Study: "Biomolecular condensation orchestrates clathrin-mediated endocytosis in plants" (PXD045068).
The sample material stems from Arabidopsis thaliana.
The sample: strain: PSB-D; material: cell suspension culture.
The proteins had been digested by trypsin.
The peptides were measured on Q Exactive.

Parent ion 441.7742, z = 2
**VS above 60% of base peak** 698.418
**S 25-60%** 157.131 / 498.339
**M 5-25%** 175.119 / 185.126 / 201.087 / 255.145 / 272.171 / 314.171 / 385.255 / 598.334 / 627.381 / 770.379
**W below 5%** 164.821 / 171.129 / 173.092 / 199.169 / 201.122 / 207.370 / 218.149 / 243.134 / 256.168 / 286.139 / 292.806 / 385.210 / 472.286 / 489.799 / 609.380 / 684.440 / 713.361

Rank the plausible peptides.
AIAELIPR
Est. probability: 99%

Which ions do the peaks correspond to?
157.131: a2 | 173.092: internal AE-CO | 175.119: y1 | 185.126: b2 | 201.087: internal AE | 243.134: internal EL | 255.145: y2-NH3 | 256.168: b3 | 272.171: y2 | 314.171: internal IAE | 385.210: b4 | 385.255: y3 | 498.339: y4 | 627.381: y5 | 698.418: y6

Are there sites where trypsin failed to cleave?
None.